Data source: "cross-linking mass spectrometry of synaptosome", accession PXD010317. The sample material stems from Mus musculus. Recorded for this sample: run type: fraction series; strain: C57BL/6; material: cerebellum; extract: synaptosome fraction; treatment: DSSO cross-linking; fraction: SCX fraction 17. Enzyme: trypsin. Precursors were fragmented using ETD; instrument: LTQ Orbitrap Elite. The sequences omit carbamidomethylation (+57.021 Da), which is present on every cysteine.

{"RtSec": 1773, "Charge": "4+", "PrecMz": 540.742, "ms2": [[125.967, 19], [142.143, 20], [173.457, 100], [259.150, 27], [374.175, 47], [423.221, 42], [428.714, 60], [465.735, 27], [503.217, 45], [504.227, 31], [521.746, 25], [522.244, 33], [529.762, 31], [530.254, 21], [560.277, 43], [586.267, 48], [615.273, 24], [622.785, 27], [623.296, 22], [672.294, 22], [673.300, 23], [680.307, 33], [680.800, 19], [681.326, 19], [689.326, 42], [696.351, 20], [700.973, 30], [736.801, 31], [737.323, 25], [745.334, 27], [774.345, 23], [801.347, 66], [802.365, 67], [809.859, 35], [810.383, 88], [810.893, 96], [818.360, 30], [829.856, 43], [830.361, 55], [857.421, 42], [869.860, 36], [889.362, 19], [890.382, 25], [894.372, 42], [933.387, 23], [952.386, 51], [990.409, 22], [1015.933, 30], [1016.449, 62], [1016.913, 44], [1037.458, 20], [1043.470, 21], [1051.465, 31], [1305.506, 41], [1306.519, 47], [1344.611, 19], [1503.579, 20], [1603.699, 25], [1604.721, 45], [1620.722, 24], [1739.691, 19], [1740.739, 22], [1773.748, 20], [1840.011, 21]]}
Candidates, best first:
1) EYLHEEDGEEGQPKEDQK (prob. 99%)
Modified residues: none; Cleavages seen: 12 of 17; Observed mass: 2158.939 Da
Peak annotations: 259.150 z2, 374.175 z3, 423.221 c3, 428.714 z7^2, 503.217 z4, 504.227 z4+1, 521.746 z9^2, 560.277 c4, 586.267 z10^2, 672.294 z12^2, 689.326 c5, 736.801 z13^2, 818.360 c6, 829.856 c14^2, 830.361 c14^2 M+1, 869.860 z15^2, 894.372 c15^2, 933.387 c7, 990.409 c8, 1015.933 c17^2, 1305.506 c11, 1306.519 c11 M+1